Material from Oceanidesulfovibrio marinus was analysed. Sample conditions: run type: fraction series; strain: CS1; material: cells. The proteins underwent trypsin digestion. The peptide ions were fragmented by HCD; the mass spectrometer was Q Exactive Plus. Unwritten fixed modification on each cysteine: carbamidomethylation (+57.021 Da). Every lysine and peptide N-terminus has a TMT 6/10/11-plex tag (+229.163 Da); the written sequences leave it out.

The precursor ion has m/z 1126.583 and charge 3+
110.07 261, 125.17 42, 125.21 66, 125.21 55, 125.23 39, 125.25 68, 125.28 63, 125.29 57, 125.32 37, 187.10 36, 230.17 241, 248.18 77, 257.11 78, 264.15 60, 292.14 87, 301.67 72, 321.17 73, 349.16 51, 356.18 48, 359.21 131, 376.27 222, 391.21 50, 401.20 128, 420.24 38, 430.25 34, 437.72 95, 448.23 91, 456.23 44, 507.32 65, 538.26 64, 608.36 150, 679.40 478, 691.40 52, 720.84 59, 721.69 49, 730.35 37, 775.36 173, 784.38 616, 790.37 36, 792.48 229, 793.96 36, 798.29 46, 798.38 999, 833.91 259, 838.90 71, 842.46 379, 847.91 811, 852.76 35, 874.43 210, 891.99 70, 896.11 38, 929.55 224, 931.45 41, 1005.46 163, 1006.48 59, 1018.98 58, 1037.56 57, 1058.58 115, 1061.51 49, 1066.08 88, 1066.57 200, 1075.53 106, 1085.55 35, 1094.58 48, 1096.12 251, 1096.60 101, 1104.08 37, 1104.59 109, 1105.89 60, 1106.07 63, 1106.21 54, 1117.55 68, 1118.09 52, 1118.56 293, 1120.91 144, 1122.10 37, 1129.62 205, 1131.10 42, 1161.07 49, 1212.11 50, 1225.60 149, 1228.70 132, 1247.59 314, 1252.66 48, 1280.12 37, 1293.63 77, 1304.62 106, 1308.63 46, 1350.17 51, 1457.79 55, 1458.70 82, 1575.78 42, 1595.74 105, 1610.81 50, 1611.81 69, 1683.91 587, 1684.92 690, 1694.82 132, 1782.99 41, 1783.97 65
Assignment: EAGCQVMIEGPGHVPMNLVAEHIATMK - 99%
Modifications: only the fixed ones
Explained intensity: 67%
Bond coverage: 21 of 26
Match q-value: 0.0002
Precursor neutral mass: 3376.727 Da
Peak labels: {"imm(H)": 110.07, "cleaved tag": 230.17, "internal-PGH": 292.14, "internal-GPGH": 349.16, "b1": 359.21, "y1": 376.27, "internal-PGHV": 391.21, "b2": 430.25, "internal-PMNL": 456.23, "y2": 507.32, "y3": 608.36, "y4": 679.40, "b5": 775.36, "y5": 792.48, "b13++": 798.38, "b14-H2O++": 838.90, "y13++": 842.46, "b14++": 847.91, "b6": 874.43, "y14++": 891.99, "y6": 929.55, "b7": 1005.46, "b17++": 1018.98, "y17++": 1037.56, "y7": 1058.58, "y18++": 1066.08, "y18++ 13C": 1066.57, "b18++": 1075.53, "b8": 1118.56, "precursor-NH3+++": 1120.91, "y8": 1129.62, "y9": 1228.70, "b9": 1247.59, "y21++": 1252.66, "b22++": 1293.63, "b10": 1304.62, "b23++": 1350.17, "b12": 1458.70, "b13": 1595.74, "y13": 1683.91, "y13 13C": 1684.92, "b14": 1694.82, "y14": 1782.99}